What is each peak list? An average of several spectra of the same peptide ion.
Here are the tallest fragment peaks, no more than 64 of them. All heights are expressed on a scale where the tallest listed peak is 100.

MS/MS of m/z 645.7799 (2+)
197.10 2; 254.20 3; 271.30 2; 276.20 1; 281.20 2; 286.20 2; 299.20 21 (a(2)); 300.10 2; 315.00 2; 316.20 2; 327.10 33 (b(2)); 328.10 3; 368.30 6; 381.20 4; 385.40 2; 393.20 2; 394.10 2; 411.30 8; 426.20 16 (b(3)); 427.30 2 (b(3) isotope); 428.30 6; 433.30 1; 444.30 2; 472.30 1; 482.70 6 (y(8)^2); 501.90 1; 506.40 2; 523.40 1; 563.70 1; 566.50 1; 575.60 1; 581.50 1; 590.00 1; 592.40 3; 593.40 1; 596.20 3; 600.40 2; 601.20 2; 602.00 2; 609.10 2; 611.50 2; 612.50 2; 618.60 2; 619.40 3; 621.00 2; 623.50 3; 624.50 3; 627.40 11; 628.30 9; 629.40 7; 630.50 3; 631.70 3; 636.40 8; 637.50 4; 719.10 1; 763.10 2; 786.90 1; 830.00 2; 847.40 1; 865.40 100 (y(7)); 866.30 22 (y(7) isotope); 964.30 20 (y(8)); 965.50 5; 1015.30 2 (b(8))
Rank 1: YYVPFDDDEK
Estimated probability: 99%
Competing matches: none found
Modifications: none; Elemental formula: C60H79N11O21; Bonds covered: 3 of 9; Source protein: AP-2 complex subunit sigma (aps2, Q9Y7L6); Species: Schizosaccharomyces pombe

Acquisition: The sample was sourced from Schizosaccharomyces pombe. Frag. method: CID. Fragment masses are of low resolution, good to about 0.5 m/z.